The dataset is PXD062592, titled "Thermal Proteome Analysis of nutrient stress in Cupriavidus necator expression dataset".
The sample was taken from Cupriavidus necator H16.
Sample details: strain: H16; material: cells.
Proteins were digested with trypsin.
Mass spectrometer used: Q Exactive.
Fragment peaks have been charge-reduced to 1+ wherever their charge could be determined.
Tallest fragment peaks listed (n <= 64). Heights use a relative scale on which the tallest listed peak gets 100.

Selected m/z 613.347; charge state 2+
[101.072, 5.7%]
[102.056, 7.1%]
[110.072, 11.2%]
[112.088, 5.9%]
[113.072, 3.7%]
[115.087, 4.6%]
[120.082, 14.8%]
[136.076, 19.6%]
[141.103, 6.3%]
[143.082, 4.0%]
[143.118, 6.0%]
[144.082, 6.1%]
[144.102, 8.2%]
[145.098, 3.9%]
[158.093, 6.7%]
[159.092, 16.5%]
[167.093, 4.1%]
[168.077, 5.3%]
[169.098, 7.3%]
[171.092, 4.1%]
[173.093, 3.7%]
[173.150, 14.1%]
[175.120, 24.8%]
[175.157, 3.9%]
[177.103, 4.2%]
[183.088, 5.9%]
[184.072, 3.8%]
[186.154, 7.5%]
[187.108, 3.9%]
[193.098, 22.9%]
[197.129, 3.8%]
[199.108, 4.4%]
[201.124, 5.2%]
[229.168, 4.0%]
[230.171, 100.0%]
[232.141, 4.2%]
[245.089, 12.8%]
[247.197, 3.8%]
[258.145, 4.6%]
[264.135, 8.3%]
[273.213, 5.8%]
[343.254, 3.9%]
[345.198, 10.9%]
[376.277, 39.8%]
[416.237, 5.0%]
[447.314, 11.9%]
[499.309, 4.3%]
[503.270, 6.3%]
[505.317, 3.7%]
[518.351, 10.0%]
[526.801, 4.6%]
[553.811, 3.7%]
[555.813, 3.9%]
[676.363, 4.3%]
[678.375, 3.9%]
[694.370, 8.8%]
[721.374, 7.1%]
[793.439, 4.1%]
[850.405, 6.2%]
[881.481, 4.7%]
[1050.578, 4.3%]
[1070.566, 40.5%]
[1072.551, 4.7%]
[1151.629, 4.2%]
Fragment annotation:
376.277,y1
505.317,y2
881.481,y6
345.198,b1
416.237,b2
503.270,b3
721.374,b5
850.405,b6
793.439,y5-NH3
102.056,immonium E
120.082,immonium F
230.171,intact tag
Assignment: [+229.1629]-DASFAEK[+229.1629]
How sure: 95%
Next best: none close
Monoisotopic mass: 1224.6756 Da; Cleavages seen: 5 of 6; Protein's organism: Cupriavidus necator; Specificity: one end was not made by the enzyme; Residues whose order the peaks leave open: F4-A5